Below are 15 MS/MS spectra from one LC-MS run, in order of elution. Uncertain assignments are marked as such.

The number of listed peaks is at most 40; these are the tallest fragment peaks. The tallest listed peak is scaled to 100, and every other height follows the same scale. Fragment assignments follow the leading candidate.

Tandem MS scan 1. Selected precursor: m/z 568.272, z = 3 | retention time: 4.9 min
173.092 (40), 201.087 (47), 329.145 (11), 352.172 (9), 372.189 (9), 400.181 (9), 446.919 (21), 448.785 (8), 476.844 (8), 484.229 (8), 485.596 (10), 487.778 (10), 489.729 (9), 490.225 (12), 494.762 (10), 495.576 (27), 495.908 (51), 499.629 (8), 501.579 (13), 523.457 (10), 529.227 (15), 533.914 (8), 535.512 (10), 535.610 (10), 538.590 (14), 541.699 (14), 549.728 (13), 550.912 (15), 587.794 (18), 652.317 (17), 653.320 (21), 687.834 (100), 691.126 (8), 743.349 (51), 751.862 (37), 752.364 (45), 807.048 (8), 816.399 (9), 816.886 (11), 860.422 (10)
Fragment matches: 490.23 [y4] | 860.42 [y6 +K[GG]Q] | 494.76 [y7++ +K] | 587.79 [y9++ +AD] | 652.32 [y10++ +E] | 687.83 [y11++ +A] | 751.86 [y12++ +Q] | 501.58 [y12+++] | 201.09 [b2 +AE] | 329.15 [b3 +Q] | 400.18 [b4 +A] | 529.23 [b5 +E] | 743.35 [y12-NH3++] | 173.09 [a2] | 372.19 [a4] | 752.36 [y12++ 13C]
ID: AEQAEADKK[GG]QAEDR - strong, 95%
Species: Homo sapiens

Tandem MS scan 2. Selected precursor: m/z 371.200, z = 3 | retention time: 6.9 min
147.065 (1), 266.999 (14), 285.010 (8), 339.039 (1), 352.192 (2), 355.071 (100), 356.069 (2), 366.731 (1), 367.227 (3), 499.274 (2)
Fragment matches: none
ID: VHK[GG]TDLER - weak, 60%; else anything else - weak, 40%

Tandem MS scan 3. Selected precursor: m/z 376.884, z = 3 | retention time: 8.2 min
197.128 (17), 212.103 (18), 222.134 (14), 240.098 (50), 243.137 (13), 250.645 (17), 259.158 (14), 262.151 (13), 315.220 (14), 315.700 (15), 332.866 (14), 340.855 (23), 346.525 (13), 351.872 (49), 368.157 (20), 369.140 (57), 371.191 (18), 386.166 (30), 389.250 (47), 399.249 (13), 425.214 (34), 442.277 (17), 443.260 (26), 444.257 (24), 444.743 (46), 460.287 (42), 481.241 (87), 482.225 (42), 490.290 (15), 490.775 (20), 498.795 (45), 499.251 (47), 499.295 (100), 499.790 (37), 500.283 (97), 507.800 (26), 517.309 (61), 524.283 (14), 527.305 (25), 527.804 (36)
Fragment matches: 389.25 [y2 +K[GG]K] | 517.31 [y3 +Q] | 259.16 [y3++] | 315.70 [y4++ +I] | 386.17 [b3 +QQE] | 499.25 [b4 +L] | 499.30 [y3-H2O] | 500.28 [y3-NH3] | 250.65 [y3-NH3++] | 240.10 [b2-NH3] | 368.16 [b3-H2O] | 369.14 [b3-NH3] | 481.24 [b4-H2O] | 482.23 [b4-NH3] | 371.19 [int. QEL]
ID: QQELIQK[GG]K - weak, 50%; else QQELIQKK[GG] - weak, 45%
Same sequence; the site is what is uncertain.
Species: Homo sapiens

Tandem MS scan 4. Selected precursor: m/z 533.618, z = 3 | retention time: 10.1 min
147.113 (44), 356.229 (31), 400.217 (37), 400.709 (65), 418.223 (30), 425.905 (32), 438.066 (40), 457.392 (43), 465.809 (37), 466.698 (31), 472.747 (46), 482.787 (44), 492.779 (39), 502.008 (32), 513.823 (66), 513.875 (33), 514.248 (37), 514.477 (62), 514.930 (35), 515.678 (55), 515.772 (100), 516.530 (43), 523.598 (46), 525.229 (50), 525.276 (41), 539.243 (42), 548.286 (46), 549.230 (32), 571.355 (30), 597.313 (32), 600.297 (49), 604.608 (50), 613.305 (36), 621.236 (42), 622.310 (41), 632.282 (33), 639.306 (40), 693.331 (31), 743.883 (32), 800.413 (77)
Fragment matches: 147.11 [y1 +K] | 800.41 [y7] | 400.71 [y7++] | 622.31 [y11++] | 356.23 [b2 +LK[GG]] | 600.30 [b4 +ED] | 400.22 [b6++ +KA] | 613.31 [y11-H2O++]
ID: LK[GG]EDKAPQVDVDK - strong, 90%
Species: Homo sapiens

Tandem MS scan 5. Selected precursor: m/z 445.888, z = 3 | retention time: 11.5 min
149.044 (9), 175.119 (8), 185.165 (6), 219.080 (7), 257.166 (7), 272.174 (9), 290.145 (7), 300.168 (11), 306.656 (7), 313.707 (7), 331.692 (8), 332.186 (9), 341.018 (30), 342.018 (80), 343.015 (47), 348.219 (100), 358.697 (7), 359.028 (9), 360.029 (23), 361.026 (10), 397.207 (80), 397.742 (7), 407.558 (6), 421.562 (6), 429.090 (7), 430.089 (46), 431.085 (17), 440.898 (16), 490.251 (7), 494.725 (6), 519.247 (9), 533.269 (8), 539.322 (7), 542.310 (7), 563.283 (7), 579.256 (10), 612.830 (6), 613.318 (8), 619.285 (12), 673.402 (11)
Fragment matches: 175.12 [y1 +R] | 579.26 [y5] | 300.17 [b2 +IW] | 272.17 [a2]
ID: IWSQK[GG]SGMER - strong, 90%
Species: Homo sapiens

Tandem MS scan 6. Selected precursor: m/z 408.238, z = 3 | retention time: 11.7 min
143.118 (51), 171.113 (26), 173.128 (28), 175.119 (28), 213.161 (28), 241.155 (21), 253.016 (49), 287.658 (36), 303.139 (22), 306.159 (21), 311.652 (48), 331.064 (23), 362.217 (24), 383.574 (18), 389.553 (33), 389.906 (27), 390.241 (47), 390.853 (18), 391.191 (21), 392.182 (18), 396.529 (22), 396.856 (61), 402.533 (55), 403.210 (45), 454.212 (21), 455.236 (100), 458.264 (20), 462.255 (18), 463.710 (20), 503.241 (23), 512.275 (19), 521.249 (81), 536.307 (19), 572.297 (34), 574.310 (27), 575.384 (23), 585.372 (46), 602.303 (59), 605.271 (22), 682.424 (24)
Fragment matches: 585.37 [y4] | 682.42 [y5 +P] | 390.24 [y6++ +P] | 171.11 [b2 +AV] | 143.12 [a2]
ID: AVLC[Carbamidomethyl]PPPVK[GG]K - weak, 60%; else AVLC[Carbamidomethyl]PPPVKK[GG] - very weak, 30%
Same sequence; the site is what is uncertain.

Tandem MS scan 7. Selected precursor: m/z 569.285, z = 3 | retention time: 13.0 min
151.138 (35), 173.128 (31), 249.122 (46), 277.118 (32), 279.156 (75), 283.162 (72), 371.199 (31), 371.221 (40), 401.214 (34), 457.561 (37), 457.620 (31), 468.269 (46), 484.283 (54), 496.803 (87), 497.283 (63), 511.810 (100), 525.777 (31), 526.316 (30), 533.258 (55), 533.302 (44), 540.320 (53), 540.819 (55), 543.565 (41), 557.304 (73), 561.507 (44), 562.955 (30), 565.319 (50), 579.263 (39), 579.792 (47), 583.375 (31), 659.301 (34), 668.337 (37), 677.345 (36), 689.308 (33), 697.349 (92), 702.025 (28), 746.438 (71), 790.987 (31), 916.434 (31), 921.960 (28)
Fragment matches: 557.30 [y6] | 279.16 [y6++] | 916.43 [y9 +EET] | 579.79 [y10++ +K[GG]] | 277.12 [b2 +EF] | 249.12 [a2]
ID: EFLSAK[GG]EETPGAGQK - strong, 90%
Species: Homo sapiens

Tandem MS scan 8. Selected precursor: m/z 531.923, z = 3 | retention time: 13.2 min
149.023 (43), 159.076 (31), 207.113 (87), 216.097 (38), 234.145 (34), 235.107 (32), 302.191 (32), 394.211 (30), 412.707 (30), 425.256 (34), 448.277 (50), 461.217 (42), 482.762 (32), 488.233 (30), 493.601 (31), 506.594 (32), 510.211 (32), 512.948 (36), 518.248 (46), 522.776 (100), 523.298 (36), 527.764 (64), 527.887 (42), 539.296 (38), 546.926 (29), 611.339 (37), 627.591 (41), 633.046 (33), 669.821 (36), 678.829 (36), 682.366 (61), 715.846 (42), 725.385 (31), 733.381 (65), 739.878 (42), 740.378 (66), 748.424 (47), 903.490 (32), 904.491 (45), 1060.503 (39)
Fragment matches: 234.15 [y2 +SK] | 448.28 [y4 +TL] | 611.34 [y5 +Y] | 725.39 [y6 +N] | 1060.50 [y9 +DGY] | 715.85 [y12++ +AGK[GG]] | 235.11 [b2 +YA] | 207.11 [a2]
ID: YAGK[GG]DGYNYTLSK - very strong, 99%
Species: Homo sapiens

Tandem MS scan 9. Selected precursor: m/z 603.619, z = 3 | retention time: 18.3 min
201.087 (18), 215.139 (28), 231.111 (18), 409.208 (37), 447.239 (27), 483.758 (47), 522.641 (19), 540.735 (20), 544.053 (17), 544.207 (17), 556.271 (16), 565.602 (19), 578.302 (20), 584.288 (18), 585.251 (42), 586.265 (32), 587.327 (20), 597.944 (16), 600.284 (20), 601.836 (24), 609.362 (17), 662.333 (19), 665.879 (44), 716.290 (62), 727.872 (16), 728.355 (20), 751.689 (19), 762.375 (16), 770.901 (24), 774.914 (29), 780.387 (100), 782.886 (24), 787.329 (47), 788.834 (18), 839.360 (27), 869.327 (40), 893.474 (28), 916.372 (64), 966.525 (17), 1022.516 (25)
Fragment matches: 409.21 [y3 +FDK] | 780.39 [y5 +EK[GG]] | 893.47 [y6 +I] | 447.24 [y6++] | 1022.52 [y7 +E] | 782.89 [y12++] | 585.25 [b5] | 716.29 [b6 +M] | 787.33 [b7 +A] | 916.37 [b8 +E] | 762.38 [y5-H2O] | 597.94 [precursor-NH3+++] | 201.09 [int. AE] | 544.21 [int. PDMAE]
ID: [Acetyl]-SDKPDMAEIEK[GG]FDK - very strong, 98%
Species: Homo sapiens

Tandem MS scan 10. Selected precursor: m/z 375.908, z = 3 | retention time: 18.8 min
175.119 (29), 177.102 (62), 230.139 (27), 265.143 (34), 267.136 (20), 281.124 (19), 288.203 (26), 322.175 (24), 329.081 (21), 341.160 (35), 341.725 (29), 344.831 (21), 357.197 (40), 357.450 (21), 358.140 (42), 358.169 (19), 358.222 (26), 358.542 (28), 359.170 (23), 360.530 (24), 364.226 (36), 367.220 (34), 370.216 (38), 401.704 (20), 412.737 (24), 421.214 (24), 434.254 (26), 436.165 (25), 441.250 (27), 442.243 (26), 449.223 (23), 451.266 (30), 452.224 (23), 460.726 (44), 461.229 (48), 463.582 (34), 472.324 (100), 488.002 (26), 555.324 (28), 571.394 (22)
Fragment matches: 175.12 [y1 +R] | 288.20 [y2 +L] | 472.32 [y4 +AL] | 571.39 [y5 +V] | 442.24 [b3 +AK[GG]Q] | 555.32 [b4 +L]
ID: AK[GG]QLVALLR - strong, 95%
Species: Homo sapiens

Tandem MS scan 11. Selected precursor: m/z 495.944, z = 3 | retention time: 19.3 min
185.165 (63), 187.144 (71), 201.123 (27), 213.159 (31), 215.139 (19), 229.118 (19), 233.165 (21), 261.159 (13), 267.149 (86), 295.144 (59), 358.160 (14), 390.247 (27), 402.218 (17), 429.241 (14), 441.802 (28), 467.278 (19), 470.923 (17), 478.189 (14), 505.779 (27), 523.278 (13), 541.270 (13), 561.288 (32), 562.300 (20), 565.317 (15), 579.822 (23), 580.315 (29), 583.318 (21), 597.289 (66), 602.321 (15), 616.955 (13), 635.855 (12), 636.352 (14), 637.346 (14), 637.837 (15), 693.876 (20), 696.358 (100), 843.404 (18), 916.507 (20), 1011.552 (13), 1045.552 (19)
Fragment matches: 561.29 [y5] | 402.22 [y6++ +K[GG]] | 916.51 [y7 +L] | 1045.55 [y8 +E] | 523.28 [y8++] | 579.82 [y9++ +L] | 693.88 [y11++ +LD] | 213.16 [b2 +VL] | 185.17 [a2] | 358.16 [int. DLE]
ID: VLDLELK[GG]GDIEK - moderate, 65%; else VLDLELKGDIEK[GG] - very weak, 30%
Same sequence; the site is what is uncertain.
Species: Homo sapiens

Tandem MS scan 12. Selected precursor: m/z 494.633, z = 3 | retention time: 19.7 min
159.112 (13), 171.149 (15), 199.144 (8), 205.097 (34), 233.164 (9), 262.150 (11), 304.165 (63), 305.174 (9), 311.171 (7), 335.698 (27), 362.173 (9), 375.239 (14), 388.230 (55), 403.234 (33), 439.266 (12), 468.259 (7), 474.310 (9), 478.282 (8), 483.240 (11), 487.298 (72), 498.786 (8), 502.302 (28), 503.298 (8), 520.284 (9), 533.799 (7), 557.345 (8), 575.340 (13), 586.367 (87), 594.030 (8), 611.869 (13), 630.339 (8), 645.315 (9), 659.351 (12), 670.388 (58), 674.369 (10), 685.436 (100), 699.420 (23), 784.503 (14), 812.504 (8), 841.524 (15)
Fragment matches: 670.39 [y6] | 335.70 [y6++] | 503.30 [b3 +FLK[GG]] | 699.42 [b5 +PV] | 812.50 [b6 +I] | 233.16 [a2]
ID: FLK[GG]PVIPNIQAK - strong, 90%
Species: Homo sapiens
Likely co-fragmented peptide: FGVVVVGVGR, 2+, precursor 494.80. Ions: 205.10 [b2] | 304.17 [b3] | 388.23 [y4] | 403.23 [b4] | 487.30 [y5] | 502.30 [b5] | 586.37 [y6] | 685.44 [y7] | 784.50 [y8] | 841.52 [y9]

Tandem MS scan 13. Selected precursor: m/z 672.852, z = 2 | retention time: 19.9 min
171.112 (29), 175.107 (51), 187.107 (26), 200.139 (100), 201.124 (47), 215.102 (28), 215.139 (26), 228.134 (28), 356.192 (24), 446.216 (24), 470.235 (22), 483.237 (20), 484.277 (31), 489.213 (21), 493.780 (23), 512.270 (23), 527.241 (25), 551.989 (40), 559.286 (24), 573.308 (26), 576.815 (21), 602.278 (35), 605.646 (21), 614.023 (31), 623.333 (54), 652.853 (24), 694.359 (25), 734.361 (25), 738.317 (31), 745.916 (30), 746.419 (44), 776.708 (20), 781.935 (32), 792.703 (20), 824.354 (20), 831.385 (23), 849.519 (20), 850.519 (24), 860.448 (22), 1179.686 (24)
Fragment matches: 175.11 [y2 +GV] | 559.29 [y9++] | 228.13 [b2 +NL] | 356.19 [b3 +Q] | 470.24 [b4 +N] | 200.14 [a2] | 489.21 [int. DMK[GG]]
ID: NLQNVDMK[GG]IGV - strong, 90%
Species: Homo sapiens

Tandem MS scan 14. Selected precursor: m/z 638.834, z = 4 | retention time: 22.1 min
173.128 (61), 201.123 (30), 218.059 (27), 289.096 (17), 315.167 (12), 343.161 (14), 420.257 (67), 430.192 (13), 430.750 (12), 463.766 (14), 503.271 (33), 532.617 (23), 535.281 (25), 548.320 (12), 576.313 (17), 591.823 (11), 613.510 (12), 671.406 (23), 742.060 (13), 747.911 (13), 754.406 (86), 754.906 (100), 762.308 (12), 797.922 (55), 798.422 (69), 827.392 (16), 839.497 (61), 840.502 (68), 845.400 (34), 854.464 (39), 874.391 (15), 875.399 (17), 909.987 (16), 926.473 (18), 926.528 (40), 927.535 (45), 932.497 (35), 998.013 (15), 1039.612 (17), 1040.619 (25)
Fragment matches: 932.50 [y7] | 535.28 [y8++ +H] | 591.82 [y9++ +L] | 754.41 [y12++ +PLD] | 503.27 [y12+++] | 797.92 [y13++ +S] | 854.46 [y14++ +L] | 201.12 [b2 +TV] | 315.17 [b3 +N] | 430.19 [b4 +D] | 845.40 [b8] | 909.99 [y15-NH3++] | 827.39 [b8-H2O] | 173.13 [a2] | 343.16 [int. NDL] | 576.31 [int. PLDLH] | 754.91 [y12++ 13C] | 798.42 [y13++ 13C]
ID: TVNDLSSQLSPLDLHPSLK[GG]MSR - strong, 90%
Species: Homo sapiens

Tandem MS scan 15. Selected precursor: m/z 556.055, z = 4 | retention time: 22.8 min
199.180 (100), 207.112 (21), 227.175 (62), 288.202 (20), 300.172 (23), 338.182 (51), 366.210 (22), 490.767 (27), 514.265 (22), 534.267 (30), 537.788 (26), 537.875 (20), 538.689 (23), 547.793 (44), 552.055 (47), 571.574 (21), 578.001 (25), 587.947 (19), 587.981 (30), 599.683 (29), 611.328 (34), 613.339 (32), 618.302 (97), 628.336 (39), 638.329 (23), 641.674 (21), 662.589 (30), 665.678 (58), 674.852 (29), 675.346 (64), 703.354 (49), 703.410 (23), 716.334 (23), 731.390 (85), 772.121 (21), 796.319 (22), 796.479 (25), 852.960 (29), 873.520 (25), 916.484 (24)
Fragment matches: 338.18 [y2 +YR] | 618.30 [y10++] | 674.85 [y11++ +L] | 731.39 [y12++ +I] | 916.48 [y15++ +AGK[GG]] | 611.33 [y15+++] | 665.68 [y16+++ +Y] | 227.18 [b2 +LI] | 873.52 [b7] | 199.18 [a2] | 534.27 [int. YAGK[GG]]
ID: LIYAGK[GG]ILSDDVPIRDYR - strong, 90%
Species: Homo sapiens

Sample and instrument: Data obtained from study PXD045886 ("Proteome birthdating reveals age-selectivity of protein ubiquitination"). The material is from Homo sapiens. The study develops proteome birthdating, which barcodes proteins by their time of synthesis with NeuCode isotopic lysine labels, to measure turnover and the age distribution of ubiquitinated proteins in human cells. These two runs are vehicle (DMSO) treated replicates. The digestion used trypsin. Mass spectrometer: Orbitrap Fusion Lumos. Fragmentation method: HCD.